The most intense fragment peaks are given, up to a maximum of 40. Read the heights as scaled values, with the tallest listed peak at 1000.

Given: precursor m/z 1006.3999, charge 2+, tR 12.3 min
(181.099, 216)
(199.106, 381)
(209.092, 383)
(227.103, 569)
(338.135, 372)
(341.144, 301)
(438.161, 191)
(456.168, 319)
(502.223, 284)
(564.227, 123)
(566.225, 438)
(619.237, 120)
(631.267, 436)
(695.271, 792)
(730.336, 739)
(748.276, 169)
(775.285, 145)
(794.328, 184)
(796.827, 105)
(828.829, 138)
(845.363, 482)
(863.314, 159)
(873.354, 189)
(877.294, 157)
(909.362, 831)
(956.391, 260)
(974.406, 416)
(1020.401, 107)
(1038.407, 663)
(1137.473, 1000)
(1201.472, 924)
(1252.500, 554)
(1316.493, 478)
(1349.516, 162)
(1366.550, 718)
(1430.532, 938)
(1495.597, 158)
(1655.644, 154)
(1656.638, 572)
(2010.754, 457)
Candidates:
* EPEPENDYEDVEEM(+15.99)DR | secure
Elemental formula: C81H118N20O38S
Mass error: +10.7 ppm
Cleavages seen: 10 of 15
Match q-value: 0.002
Protein match: Hematopoietic lineage cell-specific protein (HCLS1, P14317)
Location: 371-386
Protein's organism: Homo sapiens
Precursor neutral mass: 2010.785 Da
Residues whose order the peaks leave open: E1-P2, P4-E5, E13-R16
Identified fragments: 199.106 a2, 209.092 b2-18, 227.103 b2, 338.135 b3-18, 341.144 internal PEN, 502.223 y4-64, 564.227 b5-18, 566.225 y4, 619.237 internal PENDY, 631.267 y5-64, 695.271 y5, 730.336 y6-64, 748.276 internal PENDYE, 794.328 y6, 796.827 y13-64^2, 828.829 y13^2, 845.363 y7-64, 909.362 y7, 974.406 y8-64, 1020.401 y8-18, 1038.407 y8, 1137.473 y9-64, 1201.472 y9, 1252.500 y10-64, 1316.493 y10, 1366.550 y11-64, 1430.532 y11, 1656.638 y13

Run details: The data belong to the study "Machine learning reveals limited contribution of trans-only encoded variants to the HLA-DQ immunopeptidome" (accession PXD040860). Sampled organism(s): Homo sapiens. Recorded for this sample: run type: fraction series; strain: IHW09084; material: HLA-homozygous B lymphoblastoid cells; medium: RPMI with 15% fetal bovine serum and sodium pyruvate; extract: HLA-DQ-bound peptides (SPVL3 antibody affinity eluate); fraction: RP-HPLC fraction 19. No protease step here; the peptides were measured undigested. MS/MS acquired on TripleTOF 5600.